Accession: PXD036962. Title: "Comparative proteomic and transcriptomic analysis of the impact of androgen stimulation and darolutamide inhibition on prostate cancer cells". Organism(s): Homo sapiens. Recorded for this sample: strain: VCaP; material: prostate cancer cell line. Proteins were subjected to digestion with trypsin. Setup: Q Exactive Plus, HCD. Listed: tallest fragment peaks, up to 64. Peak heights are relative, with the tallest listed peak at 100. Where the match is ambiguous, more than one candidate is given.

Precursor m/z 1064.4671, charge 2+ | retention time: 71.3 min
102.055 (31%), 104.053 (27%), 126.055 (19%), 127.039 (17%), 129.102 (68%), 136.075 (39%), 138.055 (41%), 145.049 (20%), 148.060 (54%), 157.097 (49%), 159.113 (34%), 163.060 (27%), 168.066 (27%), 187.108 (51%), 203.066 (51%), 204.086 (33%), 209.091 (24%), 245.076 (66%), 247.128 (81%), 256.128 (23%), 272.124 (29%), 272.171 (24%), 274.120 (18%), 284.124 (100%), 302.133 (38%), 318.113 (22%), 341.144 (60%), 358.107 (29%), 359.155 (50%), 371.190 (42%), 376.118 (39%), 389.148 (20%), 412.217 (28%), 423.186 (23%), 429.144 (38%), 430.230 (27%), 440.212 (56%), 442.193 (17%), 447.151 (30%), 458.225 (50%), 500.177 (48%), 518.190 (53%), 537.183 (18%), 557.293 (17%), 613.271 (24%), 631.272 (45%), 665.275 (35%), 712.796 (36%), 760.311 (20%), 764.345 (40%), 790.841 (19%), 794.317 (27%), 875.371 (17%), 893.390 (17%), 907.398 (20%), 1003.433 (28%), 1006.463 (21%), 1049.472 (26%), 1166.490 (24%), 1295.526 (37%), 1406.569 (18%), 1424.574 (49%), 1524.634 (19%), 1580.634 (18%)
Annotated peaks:
102.055	a(1)
104.053	immonium M
136.075	immonium Y
148.060	y(1)
245.076	b(2)
247.128	y(2)
272.124	internal GVD
274.120	internal MAA
284.124	internal VDS-H2O
302.133	internal VDS
318.113	internal DMA
358.107	b(3)-H2O
359.155	internal GVDS
371.190	internal VGVD
376.118	b(3)
389.148	internal DMAA
429.144	b(4)-H2O
447.151	b(4)
500.177	b(5)-H2O
518.190	b(5)
537.183	internal DYEE
613.271	b(6)-H2O
631.272	b(6)
712.796	b(12)++
760.311	b(7)
790.841	b(14)++
1003.433	b(9)
1166.490	b(10)
1295.526	b(11)
1406.569	b(12)-H2O
1424.574	b(12)
Rank 1: EDMAALEKDYEEVGVDSVE (confident, 99%)
Modifications: none | Chemical formula: C89H138N20O38S | Monoisotopic mass: 2126.9202 Da | Mass error: -0.2 ppm | Observed mass: 2126.920 Da | Cleavage: one end was not made by the enzyme